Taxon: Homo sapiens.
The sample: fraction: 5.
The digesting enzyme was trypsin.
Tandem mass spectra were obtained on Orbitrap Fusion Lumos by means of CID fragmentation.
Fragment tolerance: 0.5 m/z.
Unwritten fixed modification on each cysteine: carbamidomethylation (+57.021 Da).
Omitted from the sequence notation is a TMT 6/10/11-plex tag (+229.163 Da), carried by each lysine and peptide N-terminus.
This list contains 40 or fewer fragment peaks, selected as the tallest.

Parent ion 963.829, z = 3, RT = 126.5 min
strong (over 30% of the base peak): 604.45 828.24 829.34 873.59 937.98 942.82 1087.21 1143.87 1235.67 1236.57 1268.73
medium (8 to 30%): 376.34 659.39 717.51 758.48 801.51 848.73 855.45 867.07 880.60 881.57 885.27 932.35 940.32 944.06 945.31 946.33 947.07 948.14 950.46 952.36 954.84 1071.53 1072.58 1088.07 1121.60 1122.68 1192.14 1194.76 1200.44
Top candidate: SGVWVAYENPDFTGEQYILDK (very high)
Formula: C128[13C]8H199N27[15N]2O40; Monoisotopic mass: 2888.4638 Da; Share of listed intensity explained: 49%; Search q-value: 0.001
Peak assignments:
mz,ion
376.34,y1
604.45,y3
659.39,b4
717.51,y4
758.48,b5
801.51,a6
828.24,y12^2
848.73,b13^2
880.60,y5
885.27,y13^2
1087.21,b17^2
1121.60,b8
1122.68,b8 13C
1143.87,b18^2
1194.76,y8
1200.44,b19^2 or y18-18^2
1235.67,b9
1236.57,b9 13C